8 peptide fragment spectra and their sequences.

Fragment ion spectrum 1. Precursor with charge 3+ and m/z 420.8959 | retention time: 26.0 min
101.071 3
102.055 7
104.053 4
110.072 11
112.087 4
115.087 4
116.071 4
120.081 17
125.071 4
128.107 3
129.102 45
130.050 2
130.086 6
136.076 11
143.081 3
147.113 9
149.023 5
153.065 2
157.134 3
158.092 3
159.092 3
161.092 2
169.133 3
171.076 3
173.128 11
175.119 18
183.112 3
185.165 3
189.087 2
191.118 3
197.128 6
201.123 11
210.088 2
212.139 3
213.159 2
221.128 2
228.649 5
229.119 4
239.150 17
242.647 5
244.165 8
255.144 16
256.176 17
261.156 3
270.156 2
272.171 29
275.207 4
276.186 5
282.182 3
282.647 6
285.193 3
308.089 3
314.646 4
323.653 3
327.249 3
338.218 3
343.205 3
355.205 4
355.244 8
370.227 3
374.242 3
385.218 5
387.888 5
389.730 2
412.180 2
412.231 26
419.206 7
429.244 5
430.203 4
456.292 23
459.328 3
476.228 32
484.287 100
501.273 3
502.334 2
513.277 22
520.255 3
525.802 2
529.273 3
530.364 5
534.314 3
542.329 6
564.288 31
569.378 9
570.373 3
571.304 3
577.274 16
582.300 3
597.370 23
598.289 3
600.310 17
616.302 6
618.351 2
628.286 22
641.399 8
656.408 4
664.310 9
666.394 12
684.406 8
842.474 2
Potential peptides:
#1 VRVELSTGM(+15.99)PR (0.99)
Mods: oxidation on M9
Bond coverage: 9 of 10
From protein: Serine/arginine-rich splicing factor 7 (SRSF7, Q16629)
Measured neutral mass: 1259.666 Da
Fragment annotation: 175.119 is y1; 272.171 is y2; 419.206 is y3; 476.228 is y4; 577.274 is y5; 664.310 is y6; 256.176 is b2; 355.244 is b3; 484.287 is b4; 242.647 is b4++; 597.370 is b5; 684.406 is b6; 842.474 is b8; 158.092 is y1-NH3; 255.144 is y2-NH3; 355.205 is y3-CH4SO; 412.231 is y4-CH4SO; 513.277 is y5-CH4SO; 600.310 is y6-CH4SO; 323.653 is y6-H2O++; 239.150 is b2-NH3; 120.081 is b2-NH3++; 338.218 is b3-NH3; 666.394 is b6-H2O; 327.249 is a3; 456.292 is a4; 569.378 is a5; 656.408 is a6; 161.092 is internal ST-CO; 171.076 is internal ST-H2O; 173.128 is internal LS-CO; 183.112 is internal LS-H2O; 189.087 is internal ST; 201.123 is internal LS; 229.119 is internal VE; 385.218 is internal RVE; 102.055 is immonium E; 104.053 is immonium M; 112.087 is immonium R-NH3

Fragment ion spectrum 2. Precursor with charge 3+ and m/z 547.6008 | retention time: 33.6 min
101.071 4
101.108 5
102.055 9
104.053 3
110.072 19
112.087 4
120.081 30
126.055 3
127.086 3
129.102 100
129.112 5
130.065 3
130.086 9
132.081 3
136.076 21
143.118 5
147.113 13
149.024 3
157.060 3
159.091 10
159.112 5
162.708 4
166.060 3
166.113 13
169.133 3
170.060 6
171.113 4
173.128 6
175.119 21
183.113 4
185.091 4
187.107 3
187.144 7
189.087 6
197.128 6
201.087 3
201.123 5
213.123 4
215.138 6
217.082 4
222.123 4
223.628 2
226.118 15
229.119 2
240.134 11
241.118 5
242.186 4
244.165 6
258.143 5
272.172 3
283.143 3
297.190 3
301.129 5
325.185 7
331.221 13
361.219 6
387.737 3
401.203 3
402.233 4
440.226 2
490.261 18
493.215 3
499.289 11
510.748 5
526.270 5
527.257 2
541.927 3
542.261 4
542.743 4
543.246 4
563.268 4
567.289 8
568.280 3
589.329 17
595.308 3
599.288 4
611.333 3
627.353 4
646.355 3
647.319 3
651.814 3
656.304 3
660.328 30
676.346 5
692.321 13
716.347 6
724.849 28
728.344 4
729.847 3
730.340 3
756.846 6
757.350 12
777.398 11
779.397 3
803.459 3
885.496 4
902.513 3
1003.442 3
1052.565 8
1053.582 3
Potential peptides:
#1 KEWLTNFM(+15.99)EDRR (0.99)
Mods: oxidation on M8
Bond coverage: 7 of 11
Measured neutral mass: 1639.781 Da
Fragment annotation: 175.119 is y1; 331.221 is y2; 166.113 is y2++; 223.628 is y3++; 542.743 is y8++; 599.288 is y9++; 692.321 is y10++; 756.846 is y11++; 258.143 is b2; 510.748 is y8-CH4SO++; 567.289 is y9-CH4SO++; 660.328 is y10-CH4SO++; 240.134 is b2-H2O; 241.118 is b2-NH3; 724.849 is b11-H2O++; 101.108 is a1; 541.927 is parent-NH3+++; 102.055 is immonium E; 104.053 is immonium M; 112.087 is immonium R-NH3; 120.081 is immonium F; 129.112 is immonium R; 159.091 is immonium W; 542.261 is parent-NH3+++ isotope; 543.246 is y8++ isotope

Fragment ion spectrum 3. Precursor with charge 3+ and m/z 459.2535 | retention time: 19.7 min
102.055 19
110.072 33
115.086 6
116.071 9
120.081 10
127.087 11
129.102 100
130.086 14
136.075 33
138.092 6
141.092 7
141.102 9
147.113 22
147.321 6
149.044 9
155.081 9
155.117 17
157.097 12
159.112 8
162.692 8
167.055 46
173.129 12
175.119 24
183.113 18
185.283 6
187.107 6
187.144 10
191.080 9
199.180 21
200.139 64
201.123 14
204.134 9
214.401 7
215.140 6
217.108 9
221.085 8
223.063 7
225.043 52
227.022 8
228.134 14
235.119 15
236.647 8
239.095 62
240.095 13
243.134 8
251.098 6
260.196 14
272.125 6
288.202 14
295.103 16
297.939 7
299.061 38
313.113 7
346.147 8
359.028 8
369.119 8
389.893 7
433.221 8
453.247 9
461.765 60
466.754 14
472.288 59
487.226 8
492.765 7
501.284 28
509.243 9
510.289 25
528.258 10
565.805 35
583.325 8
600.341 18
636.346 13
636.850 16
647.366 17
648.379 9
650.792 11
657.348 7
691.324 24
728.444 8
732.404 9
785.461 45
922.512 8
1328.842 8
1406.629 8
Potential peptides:
#1 NLEPHGKQPSLR (0.99)
Mods: none
Bond coverage: 9 of 11
From protein: Histidine protein methyltransferase 1 homolog (METTL18, O95568)
Measured neutral mass: 1374.739 Da
Fragment annotation: 175.119 is y1; 288.202 is y2; 472.288 is y4; 236.647 is y4++; 600.341 is y5; 728.444 is y6; 785.461 is y7; 922.512 is y8; 461.765 is y8++; 510.289 is y9++; 228.134 is b2; 583.325 is y5-NH3; 501.284 is y9-H2O++; 565.805 is y10-H2O++; 200.139 is a2; 453.247 is parent-H2O+++; 102.055 is immonium E; 110.072 is immonium H

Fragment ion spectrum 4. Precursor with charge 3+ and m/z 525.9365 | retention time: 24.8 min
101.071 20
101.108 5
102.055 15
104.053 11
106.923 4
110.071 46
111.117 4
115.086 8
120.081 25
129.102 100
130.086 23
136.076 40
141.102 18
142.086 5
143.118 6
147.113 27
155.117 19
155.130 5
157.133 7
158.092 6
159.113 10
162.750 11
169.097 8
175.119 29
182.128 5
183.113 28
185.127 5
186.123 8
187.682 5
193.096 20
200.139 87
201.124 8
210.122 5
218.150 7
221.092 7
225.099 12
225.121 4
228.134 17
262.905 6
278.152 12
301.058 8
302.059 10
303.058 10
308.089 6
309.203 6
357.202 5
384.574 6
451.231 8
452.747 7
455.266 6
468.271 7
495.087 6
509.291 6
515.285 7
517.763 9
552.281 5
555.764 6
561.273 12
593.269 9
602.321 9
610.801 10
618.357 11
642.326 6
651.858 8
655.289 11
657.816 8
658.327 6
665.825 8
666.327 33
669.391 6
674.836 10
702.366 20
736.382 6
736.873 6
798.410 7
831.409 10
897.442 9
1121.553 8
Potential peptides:
#1 NIQVSHQEFSKMK (0.99)
Mods: none
Bond coverage: 7 of 12
From protein: Programmed cell death 6-interacting protein (PDCD6IP, Q8WUM4)
Measured neutral mass: 1574.788 Da
Fragment annotation: 147.113 is y1; 278.152 is y2; 897.442 is y7; 517.763 is y8++; 1121.553 is y9; 561.273 is y9++; 610.801 is y10++; 674.836 is y11++; 228.134 is b2; 455.266 is b4; 129.102 is y1-H2O; 130.086 is y1-NH3; 665.825 is y11-H2O++; 666.327 is y11-NH3++; 210.122 is b2-H2O; 200.139 is a2; 101.071 is immonium Q; 101.108 is immonium K; 102.055 is immonium E; 104.053 is immonium M; 110.071 is immonium H; 120.081 is immonium F

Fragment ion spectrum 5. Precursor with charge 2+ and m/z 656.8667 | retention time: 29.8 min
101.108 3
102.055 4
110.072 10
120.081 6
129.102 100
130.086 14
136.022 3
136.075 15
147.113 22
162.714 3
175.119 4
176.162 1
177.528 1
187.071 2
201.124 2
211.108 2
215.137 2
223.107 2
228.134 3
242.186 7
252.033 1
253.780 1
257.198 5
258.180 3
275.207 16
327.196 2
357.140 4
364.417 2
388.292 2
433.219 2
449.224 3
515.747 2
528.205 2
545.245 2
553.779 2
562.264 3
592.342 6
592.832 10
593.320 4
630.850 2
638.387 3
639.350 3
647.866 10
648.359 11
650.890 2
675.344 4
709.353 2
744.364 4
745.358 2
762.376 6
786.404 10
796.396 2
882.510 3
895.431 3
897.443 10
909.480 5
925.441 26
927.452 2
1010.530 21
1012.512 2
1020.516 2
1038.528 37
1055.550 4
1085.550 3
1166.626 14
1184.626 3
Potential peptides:
#1 EFREISYLKK (0.99)
Mods: none
Bond coverage: 8 of 9
From protein: Poly [ADP-ribose] polymerase 1 (PARP1, P09874)
Measured neutral mass: 1311.719 Da
Fragment annotation: 147.113 is y1; 275.207 is y2; 388.292 is y3; 638.387 is y5; 592.342 is y9++; 433.219 is b3; 562.264 is b4; 675.344 is b5; 762.376 is b6; 925.441 is b7; 1038.528 is b8; 1166.626 is b9; 129.102 is y1-H2O; 130.086 is y1-NH3; 257.198 is y2-H2O; 258.180 is y2-NH3; 744.364 is b6-H2O; 745.358 is b6-NH3; 1020.516 is b8-H2O; 102.055 is a1; 897.443 is a7; 1010.530 is a8; 647.866 is parent-H2O++; 648.359 is parent-NH3++; 201.124 is internal IS; 242.186 is internal LK; 101.108 is immonium K; 120.081 is immonium F; 136.075 is immonium Y

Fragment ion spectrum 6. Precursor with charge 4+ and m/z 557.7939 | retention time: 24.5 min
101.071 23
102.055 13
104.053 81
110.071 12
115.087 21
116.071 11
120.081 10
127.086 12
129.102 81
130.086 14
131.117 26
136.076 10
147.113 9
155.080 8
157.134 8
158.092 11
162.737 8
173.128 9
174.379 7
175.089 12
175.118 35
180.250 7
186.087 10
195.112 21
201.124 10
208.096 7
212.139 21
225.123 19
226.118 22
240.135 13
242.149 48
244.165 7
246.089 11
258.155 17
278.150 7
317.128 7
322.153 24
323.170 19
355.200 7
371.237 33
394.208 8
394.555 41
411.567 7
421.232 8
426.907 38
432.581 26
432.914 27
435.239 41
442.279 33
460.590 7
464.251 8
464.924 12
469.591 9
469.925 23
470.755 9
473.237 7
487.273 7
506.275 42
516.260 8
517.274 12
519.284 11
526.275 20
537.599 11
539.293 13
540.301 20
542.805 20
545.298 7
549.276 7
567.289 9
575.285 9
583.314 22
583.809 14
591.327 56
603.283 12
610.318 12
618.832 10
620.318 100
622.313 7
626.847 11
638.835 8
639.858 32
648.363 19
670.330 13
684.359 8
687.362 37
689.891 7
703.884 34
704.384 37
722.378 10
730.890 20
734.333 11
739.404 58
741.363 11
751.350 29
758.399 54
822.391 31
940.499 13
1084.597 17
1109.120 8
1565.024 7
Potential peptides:
#1 IQKKEEKAEPPQAMNALM(+15.99)R (0.99)
Mods: oxidation on M18
Bond coverage: 11 of 18
From protein: Interleukin enhancer-binding factor 3 (ILF3, Q12906)
Measured neutral mass: 2227.146 Da
Fragment annotation: 175.118 is y1; 322.153 is y2; 435.239 is y3; 506.275 is y4; 620.318 is y5; 751.350 is y6; 822.391 is y7; 242.149 is b2; 1084.597 is b9; 542.805 is b9++; 591.327 is b10++; 394.555 is b10+++; 639.858 is b11++; 426.907 is b11+++; 703.884 is b12++; 469.591 is b12+++; 739.404 is b13++; 158.092 is y1-NH3; 258.155 is y2-CH4SO; 371.237 is y3-CH4SO; 442.279 is y4-CH4SO; 603.283 is y5-NH3; 687.362 is y6-CH4SO; 734.333 is y6-NH3; 758.399 is y7-CH4SO; 225.123 is b2-NH3; 730.890 is b13-NH3++; 186.087 is internal NA; 195.112 is internal PP; 226.118 is internal PQ; 246.089 is internal MN; 317.128 is internal AMN; 323.170 is internal PPQ; 394.208 is internal PPQA; 101.071 is immonium Q; 102.055 is immonium E; 104.053 is immonium M; 704.384 is b12++ isotope

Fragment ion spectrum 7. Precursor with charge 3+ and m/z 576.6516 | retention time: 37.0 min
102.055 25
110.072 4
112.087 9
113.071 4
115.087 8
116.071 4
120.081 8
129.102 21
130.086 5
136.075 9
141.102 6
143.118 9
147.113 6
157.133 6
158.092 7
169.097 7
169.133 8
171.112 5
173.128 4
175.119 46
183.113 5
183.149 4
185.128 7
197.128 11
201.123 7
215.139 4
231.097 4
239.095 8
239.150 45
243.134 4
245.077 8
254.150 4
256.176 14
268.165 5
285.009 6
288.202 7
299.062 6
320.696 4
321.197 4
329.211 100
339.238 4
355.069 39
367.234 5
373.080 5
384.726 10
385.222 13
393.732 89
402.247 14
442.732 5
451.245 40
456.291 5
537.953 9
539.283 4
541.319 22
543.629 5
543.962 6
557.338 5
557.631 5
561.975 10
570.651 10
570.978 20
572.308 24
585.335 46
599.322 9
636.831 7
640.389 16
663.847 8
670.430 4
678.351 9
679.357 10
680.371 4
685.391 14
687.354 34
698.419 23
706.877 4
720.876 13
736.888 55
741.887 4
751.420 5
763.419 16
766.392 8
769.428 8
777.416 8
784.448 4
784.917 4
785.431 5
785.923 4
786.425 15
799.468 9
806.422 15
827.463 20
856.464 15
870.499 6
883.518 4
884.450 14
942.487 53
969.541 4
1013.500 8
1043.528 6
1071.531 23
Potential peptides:
#1 VRVTELEDEVRNLR (0.99)
Mods: none
Bond coverage: 12 of 13
From protein: WD repeat-containing protein 18 (WDR18, Q9BV38)
Measured neutral mass: 1726.933 Da
Fragment annotation: 175.119 is y1; 288.202 is y2; 402.247 is y3; 329.211 is y5++; 393.732 is y6++; 451.245 is y7++; 572.308 is y9++; 636.831 is y10++; 687.354 is y11++; 736.888 is y12++; 543.629 is y13+++; 256.176 is b2; 456.291 is b4; 585.335 is b5; 698.419 is b6; 827.463 is b7; 942.487 is b8; 1071.531 is b9; 663.847 is b11++; 720.876 is b12++; 777.416 is b13++; 158.092 is y1-NH3; 385.222 is y3-NH3; 541.319 is y4-NH3; 640.389 is y5-NH3; 320.696 is y5-NH3++; 769.428 is y6-NH3; 384.726 is y6-H2O++; 884.450 is y7-NH3; 442.732 is y7-NH3++; 1013.500 is y8-NH3; 678.351 is y11-H2O++; 806.422 is y13-NH3++; 239.150 is b2-NH3; 120.081 is b2-NH3++; 557.338 is a5; 799.468 is a7; 1043.528 is a9; 570.651 is parent-H2O+++; 570.978 is parent-NH3+++; 173.128 is internal VT-CO; 183.113 is internal VT-H2O; 201.123 is internal VT; 215.139 is internal EL-CO; 231.097 is internal TE; 243.134 is internal EL; 245.077 is internal ED; 102.055 is immonium E; 112.087 is immonium R-NH3; 543.962 is y13+++ isotope

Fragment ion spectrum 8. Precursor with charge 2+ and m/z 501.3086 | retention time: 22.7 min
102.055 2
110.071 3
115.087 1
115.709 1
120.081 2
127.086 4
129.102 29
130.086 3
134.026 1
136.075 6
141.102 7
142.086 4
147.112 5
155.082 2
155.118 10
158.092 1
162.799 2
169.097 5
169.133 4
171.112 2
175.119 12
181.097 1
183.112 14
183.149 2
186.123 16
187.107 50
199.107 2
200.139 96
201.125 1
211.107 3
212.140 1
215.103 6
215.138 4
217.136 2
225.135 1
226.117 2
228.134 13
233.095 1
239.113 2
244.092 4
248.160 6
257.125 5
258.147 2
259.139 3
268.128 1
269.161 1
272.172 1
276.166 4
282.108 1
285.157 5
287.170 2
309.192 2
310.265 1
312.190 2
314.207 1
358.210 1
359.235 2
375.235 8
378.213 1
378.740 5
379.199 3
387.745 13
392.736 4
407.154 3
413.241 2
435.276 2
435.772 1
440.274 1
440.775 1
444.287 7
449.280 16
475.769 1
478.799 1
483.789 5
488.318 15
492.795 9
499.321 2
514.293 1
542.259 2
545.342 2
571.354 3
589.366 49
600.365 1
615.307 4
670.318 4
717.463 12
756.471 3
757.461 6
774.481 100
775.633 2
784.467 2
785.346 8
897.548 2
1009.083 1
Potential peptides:
#1 NIGKTLVTR (0.99)
Mods: none
Bond coverage: 8 of 8
From protein: Small ribosomal subunit protein eS1 (RPS3A, P61247)
Measured neutral mass: 1000.603 Da
Fragment annotation: 175.119 is y1; 276.166 is y2; 375.235 is y3; 488.318 is y4; 589.366 is y5; 717.463 is y6; 359.235 is y6++; 774.481 is y7; 387.745 is y7++; 444.287 is y8++; 228.134 is b2; 285.157 is b3; 514.293 is b5; 158.092 is y1-NH3; 259.139 is y2-NH3; 358.210 is y3-NH3; 571.354 is y5-H2O; 756.471 is y7-H2O; 757.461 is y7-NH3; 378.740 is y7-H2O++; 435.772 is y8-NH3++; 211.107 is b2-NH3; 268.128 is b3-NH3; 200.139 is a2; 492.795 is parent-NH3++; 171.112 is internal IG; 183.112 is internal VT-H2O; 186.123 is internal GK; 201.125 is internal VT; 215.138 is internal TL; 269.161 is internal GKT-H2O; 287.170 is internal GKT; 314.207 is internal TLV

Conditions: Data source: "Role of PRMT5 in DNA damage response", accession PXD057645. Species of origin: Homo sapiens. The study examines PRMT5, a symmetric arginine dimethyltransferase, and its interacting nuclear and mitochondrial proteins in human cells, and evaluates arginine methylation of these partners. Conditions of this sample: treatment: untreated. Proteins were proteolysed with trypsin. Mass spectrometer Orbitrap Exploris 240, fragmentation HCD.